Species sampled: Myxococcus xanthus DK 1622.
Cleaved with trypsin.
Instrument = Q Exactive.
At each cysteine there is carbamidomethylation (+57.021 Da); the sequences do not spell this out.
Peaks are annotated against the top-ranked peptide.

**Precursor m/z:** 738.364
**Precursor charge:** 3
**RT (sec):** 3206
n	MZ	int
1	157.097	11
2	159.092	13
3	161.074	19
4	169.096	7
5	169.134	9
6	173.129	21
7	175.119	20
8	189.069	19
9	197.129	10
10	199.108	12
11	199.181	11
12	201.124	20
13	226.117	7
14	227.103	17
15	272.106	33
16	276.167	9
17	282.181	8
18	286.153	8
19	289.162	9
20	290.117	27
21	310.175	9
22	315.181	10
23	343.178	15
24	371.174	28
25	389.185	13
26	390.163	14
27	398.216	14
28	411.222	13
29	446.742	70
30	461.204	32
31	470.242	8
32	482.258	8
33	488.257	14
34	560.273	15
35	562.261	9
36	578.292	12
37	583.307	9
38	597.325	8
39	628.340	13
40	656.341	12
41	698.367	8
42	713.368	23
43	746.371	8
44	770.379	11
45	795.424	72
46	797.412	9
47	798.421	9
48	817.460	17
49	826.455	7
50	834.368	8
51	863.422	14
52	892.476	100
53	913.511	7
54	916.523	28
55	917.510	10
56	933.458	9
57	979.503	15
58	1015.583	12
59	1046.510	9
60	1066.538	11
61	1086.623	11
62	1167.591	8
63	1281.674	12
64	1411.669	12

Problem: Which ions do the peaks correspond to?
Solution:
892.48  y8
795.42  y7
446.74  y8²⁺
272.11  b3-H2O
371.17  b4-H2O
290.12  b3
173.13  internal TV-CO
201.12  internal TV
161.07  a2
189.07  b2
979.50  y9
488.26  b5
863.42  y15²⁺
398.22  y7²⁺
389.19  b4
159.09  immonium W
411.22  y3
1411.67  y13
199.11  internal PT
1066.54  y10
770.38  y14²⁺
315.18  internal WK
310.18  y2
583.31  internal PPTSVT
1046.51  b9
470.24  b5-H2O
482.26  internal PPTSV
1167.59  y11
286.15  internal VW
597.33  y5
698.37  y6

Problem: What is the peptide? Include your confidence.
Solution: GMTVVWKDETSSPPTSVTYK
Chance of being right: 99%

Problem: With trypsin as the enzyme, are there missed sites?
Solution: Total missed: 1 (after K7).

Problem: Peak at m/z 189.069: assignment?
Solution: You are looking at b2 at m/z 189.069, which corresponds to the first 2 residues (GM), charge 1+.

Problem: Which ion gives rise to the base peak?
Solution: You are looking at y8 at m/z 892.476, which corresponds to the last 8 residues (PPTSVTYK), charge 1+.

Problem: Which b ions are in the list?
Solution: b2, b3, b4, b5 and b9.